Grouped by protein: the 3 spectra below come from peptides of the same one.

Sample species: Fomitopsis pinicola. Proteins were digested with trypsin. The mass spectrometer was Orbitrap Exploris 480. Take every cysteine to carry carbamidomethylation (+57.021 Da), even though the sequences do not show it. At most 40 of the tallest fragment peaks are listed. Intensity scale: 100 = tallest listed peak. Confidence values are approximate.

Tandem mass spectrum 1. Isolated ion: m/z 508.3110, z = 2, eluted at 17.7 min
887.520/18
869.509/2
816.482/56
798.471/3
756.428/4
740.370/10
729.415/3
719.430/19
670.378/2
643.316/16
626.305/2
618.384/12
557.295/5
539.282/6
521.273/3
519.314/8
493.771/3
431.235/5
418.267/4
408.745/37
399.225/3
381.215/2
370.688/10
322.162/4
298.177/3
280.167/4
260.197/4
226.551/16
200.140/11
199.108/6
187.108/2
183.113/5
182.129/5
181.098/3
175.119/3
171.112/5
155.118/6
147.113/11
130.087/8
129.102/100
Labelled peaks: 129.102 = y1-H2O, 816.482 = y8, 408.745 = y8++, 719.430 = y7, 887.520 = y9, 618.384 = y6, 147.113 = y1, 200.140 = b2, 519.314 = y5, 130.087 = y1-NH3, 199.108 = internal PT, 171.112 = internal PT-CO, 183.113 = b2-NH3, 182.129 = b2-H2O, 557.295 = internal PTVTSA, 756.428 = b8, 280.167 = b3-NH3, 418.267 = y4, 260.197 = y2, 798.471 = y8-H2O, 399.225 = internal PTVT, 298.177 = internal PTV, 181.098 = internal PT-H2O, 869.509 = b9, 381.215 = b4-NH3
Match: KAPTVTSALK (almost certain)

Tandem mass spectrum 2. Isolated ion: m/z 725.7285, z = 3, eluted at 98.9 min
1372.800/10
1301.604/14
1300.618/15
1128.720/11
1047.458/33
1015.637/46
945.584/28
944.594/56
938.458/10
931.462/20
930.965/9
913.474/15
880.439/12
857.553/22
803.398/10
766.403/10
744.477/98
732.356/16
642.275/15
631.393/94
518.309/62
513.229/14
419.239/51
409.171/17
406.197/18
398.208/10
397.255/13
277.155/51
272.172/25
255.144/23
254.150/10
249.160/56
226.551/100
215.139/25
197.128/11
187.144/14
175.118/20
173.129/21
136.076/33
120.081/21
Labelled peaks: 744.477 = y6, 631.393 = y5, 518.309 = y4, 944.594 = y8, 249.160 = a2, 419.239 = y3, 277.155 = b2, 1015.637 = y9, 136.076 = Imm-Y, 1047.458 = b10, 272.172 = y2, 255.144 = y2-NH3, 857.553 = y7, 120.081 = Imm-F, 175.118 = y1, 406.197 = b3, 732.356 = b7, 1300.618 = b13-H2O, 513.229 = internal PTGAAD, 1128.720 = y10, 803.398 = b8
Match: IYEPTGAADELASILLVFPR (almost certain)

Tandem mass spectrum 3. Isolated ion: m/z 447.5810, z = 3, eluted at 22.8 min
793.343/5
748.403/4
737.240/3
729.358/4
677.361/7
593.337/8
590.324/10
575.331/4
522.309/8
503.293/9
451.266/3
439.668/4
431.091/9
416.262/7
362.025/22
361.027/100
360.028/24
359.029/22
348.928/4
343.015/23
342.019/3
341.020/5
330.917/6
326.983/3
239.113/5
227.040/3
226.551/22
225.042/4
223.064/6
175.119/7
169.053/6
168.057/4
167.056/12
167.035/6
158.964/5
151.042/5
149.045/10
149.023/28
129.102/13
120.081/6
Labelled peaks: 590.324 = y6, 503.293 = y5, 522.309 = b5, 593.337 = b6, 175.119 = y1, 416.262 = y4, 677.361 = y7, 239.113 = b2, 575.331 = b6-H2O, 748.403 = y8, 451.266 = b4
Match: HTIVAAASSSGLAR (almost certain)

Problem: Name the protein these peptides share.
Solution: D-xylose 1-dehydrogenase (NADP(+), D-xylono-1,5-lactone-forming) (FOMPIDRAFT_153473, S8G5G5, Fomitopsis schrenkii).

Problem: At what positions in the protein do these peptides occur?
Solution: HTIVAAASSSGLAR (39-52), KAPTVTSALK (220-229), IYEPTGAADELASILLVFPR (230-249).

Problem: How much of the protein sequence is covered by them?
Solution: 44 of 399 residues; coverage 11%.